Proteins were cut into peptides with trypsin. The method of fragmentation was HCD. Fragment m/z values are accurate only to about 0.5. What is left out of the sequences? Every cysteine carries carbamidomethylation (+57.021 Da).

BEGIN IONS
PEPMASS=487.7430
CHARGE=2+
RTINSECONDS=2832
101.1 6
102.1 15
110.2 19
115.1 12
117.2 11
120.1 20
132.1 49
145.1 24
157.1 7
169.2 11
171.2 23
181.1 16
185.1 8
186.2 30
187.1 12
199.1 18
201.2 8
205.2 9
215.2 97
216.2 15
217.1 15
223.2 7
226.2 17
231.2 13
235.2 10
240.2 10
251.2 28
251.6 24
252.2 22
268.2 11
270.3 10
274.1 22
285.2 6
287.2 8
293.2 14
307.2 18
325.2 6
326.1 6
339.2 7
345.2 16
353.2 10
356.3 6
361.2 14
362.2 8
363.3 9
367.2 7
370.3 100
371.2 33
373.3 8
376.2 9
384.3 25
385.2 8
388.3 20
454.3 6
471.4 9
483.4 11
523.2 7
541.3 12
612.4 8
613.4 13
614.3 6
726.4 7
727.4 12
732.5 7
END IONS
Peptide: SGESPTANVL
Conf.: high, 90%
Not ruled out: none
Elemental formula: C40H67N11O17
Cleavages seen: 6 of 9
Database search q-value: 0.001
Observed mass: 973.471 Da
Peptide ends: one end was not made by the enzyme
Stretches of unproven order: S1-G2, P5-A7
Fragment matches:
* 132.1 = y1
* 145.1 = b2
* 274.1 = b3
* 345.2 = y3
* 361.2 = b4
* 231.2 = y2
* 117.2 = a2
* 612.4 = b7-H2O
* 726.4 = b8-H2O